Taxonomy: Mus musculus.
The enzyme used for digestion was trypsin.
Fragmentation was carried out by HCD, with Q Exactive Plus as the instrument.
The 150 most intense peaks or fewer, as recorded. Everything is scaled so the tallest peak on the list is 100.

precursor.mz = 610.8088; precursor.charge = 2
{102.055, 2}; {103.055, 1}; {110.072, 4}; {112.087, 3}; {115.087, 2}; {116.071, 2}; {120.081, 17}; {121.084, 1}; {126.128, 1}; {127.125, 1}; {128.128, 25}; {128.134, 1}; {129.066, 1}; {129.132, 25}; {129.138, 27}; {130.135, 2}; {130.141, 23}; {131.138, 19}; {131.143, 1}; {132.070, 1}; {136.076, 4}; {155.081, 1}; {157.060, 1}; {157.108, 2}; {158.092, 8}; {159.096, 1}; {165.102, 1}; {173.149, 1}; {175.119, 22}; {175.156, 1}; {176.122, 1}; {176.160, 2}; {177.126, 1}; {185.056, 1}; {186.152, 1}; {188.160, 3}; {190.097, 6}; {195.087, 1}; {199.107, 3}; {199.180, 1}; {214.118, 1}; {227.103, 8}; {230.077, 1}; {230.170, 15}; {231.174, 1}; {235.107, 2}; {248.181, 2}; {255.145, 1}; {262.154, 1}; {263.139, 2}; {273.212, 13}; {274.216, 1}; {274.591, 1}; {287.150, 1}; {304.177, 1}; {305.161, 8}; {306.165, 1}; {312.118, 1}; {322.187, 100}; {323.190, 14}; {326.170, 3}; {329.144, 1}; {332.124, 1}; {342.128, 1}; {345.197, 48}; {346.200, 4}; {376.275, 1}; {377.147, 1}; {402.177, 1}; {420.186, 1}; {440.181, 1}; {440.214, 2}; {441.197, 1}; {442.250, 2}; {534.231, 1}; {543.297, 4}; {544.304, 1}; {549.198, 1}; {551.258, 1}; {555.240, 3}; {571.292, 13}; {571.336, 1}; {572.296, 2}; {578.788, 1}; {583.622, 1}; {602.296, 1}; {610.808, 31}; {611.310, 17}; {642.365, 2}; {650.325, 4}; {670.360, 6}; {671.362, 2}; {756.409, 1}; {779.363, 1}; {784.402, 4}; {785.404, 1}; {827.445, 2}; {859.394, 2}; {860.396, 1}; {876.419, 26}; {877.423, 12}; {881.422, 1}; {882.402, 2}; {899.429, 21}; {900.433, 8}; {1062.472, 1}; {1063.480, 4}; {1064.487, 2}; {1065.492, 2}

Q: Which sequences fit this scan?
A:
1) (tmt)-DPEVNDFR, 99%

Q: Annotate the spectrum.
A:
  175.119 y(1)+
  322.187 y(2)+
  551.258 y(4)+
  650.325 y(5)+
  779.363 y(6)+
  876.419 y(7)+
  345.197 b(1)+
  442.250 b(2)+
  571.292 b(3)+
  670.360 b(4)+
  784.402 b(5)+
  899.429 b(6)+
  157.108 y(1)-H2O+
  158.092 y(1)-NH3+
  304.177 y(2)-H2O+
  305.161 y(2)-NH3+
  420.186 y(3)-NH3+
  534.231 y(4)-NH3+
  859.394 y(7)-NH3+
  881.422 b(6)-H2O+
  882.402 b(6)-NH3+
  543.297 a(3)+
  642.365 a(4)+
  756.409 a(5)+
  602.296 precursor-NH3++
  610.808 precursor++
  199.107 PE-CO internal
  214.118 VN internal
  227.103 PE internal
  230.077 ND internal
  326.170 PEV internal
  329.144 VND internal
  377.147 NDF internal
  440.214 PEVN internal
  555.240 PEVND internal
  102.055 imm E
  112.087 imm R-NH3
  120.081 imm F
  230.170 intact tag
  126.128 reporter
  127.125 reporter
  128.128 reporter
  128.134 reporter
  129.132 reporter
  129.138 reporter
  130.135 reporter
  130.141 reporter
  131.138 reporter
  131.143 reporter
  121.084 imm F M+1
  159.096 y(1)-NH3+ M+1
  176.122 y(1)+ M+1
  177.126 y(1)+ M+2
  231.174 intact tag M+1
  306.165 y(2)-NH3+ M+1
  323.190 y(2)+ M+1
  346.200 b(1)+ M+1
  544.304 a(3)+ M+1
  572.296 b(3)+ M+1
  611.310 precursor++ M+1
  671.362 b(4)+ M+1
  785.404 b(5)+ M+1
  860.396 y(7)-NH3+ M+1
  877.423 y(7)+ M+1
  900.433 b(6)+ M+1

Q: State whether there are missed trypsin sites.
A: None were missed.

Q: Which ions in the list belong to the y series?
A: y1, y2, y4, y5, y6 and y7.

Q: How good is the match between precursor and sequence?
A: The computed m/z is 610.8091; the error is therefore -0.5 ppm.

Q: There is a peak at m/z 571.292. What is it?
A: m/z: 571.292 | Ion: b(3)+ | Description: the first 3 residues (DPE), charge 1+